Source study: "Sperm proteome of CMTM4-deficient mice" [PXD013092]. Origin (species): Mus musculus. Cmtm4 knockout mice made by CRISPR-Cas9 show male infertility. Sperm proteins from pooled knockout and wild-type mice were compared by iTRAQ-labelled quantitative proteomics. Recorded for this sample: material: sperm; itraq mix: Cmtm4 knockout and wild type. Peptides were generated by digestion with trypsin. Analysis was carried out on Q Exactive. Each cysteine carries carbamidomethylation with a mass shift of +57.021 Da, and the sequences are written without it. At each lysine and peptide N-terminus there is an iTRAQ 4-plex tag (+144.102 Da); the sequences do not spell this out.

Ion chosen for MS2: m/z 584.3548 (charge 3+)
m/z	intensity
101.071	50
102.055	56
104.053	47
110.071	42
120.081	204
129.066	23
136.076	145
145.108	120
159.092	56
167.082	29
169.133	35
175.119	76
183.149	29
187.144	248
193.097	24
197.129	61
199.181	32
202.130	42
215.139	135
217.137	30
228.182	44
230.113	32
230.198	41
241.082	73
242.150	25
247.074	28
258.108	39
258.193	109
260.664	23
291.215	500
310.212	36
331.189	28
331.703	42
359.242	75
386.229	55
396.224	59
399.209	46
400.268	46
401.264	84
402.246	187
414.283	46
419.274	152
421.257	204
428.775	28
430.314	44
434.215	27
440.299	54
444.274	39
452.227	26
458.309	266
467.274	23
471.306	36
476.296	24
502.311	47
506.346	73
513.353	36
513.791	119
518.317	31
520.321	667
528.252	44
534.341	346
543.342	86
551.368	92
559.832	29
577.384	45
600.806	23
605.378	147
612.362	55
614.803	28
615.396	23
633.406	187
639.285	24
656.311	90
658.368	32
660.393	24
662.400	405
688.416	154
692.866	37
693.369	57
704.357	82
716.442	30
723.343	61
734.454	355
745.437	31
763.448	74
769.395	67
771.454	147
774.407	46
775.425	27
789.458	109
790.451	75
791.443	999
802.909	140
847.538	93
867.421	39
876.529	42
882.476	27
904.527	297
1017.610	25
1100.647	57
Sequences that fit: {"LYLQELITITQK": 0.99}
Modifications: only the fixed ones | Calculated monoisotopic mass: 1750.0484 Da | Error: -3.3 ppm | Backbone bonds with an ion: 11 of 11 | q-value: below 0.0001 | Organism: Mus musculus | Neutral mass: 1750.043 Da
Peak identities: 791.443 = b5+, 520.321 = y3+, 291.215 = y1+, 662.400 = b4+, 734.454 = y5+, 534.341 = b3+, 904.527 = b6+, 187.144 = int. IT-CO, 421.257 = b2+, 633.406 = y4+, 402.246 = y2-NH3+, 419.274 = y2+, 136.076 = imm Y, 215.139 = int. IT, 145.108 = tag ion, 258.193 = b1+, 847.538 = y6+, 401.264 = y2-H2O+, 763.448 = a5+, 506.346 = a3+, 197.129 = int. IT-H2O, 1100.647 = b8-H2O+, 102.055 = imm E, 101.071 = imm Q, 502.311 = y3-H2O+, 876.529 = a6+, 230.198 = a1+, 444.274 = y10+++, 258.108 = int. QE, 230.113 = int. TQ, 716.442 = y5-H2O+, 242.150 = int. LQ, 1017.610 = b7+, 260.664 = y3++, 615.396 = y4-H2O+